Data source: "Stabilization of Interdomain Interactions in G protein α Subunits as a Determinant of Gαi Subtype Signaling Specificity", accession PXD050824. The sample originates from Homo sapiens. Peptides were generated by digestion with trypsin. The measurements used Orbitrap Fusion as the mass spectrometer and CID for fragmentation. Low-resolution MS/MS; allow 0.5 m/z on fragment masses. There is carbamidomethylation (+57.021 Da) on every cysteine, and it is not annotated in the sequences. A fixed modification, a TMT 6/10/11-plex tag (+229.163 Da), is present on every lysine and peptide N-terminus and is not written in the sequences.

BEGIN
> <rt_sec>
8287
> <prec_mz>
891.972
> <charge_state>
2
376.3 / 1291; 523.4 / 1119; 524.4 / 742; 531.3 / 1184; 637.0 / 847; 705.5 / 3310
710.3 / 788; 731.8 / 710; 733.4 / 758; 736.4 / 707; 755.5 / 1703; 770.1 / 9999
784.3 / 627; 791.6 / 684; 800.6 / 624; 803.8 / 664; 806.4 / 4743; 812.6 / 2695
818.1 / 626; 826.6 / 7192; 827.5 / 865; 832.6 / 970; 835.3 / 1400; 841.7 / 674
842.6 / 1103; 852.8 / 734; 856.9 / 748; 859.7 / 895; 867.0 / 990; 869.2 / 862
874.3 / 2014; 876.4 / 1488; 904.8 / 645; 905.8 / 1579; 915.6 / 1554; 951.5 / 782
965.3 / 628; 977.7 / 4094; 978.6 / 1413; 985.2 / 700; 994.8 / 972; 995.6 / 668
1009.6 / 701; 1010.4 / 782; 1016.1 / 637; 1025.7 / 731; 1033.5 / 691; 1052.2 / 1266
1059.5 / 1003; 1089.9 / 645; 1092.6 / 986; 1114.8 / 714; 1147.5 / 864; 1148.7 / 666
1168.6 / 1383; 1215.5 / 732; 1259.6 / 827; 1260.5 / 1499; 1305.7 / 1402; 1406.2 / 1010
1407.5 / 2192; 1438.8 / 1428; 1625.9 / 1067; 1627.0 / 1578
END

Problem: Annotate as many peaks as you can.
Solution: {"977.7": "y6", "1092.6": "y7", "1438.8": "y10", "531.3": "b3", "806.4": "b5", "705.5": "b8++", "770.1": "b9++", "826.6": "b10++", "978.6": "y6 M+1"}

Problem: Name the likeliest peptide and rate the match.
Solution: DGECDVFKEIL, probability 99%

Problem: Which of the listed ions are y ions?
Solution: y6, y7 and y10.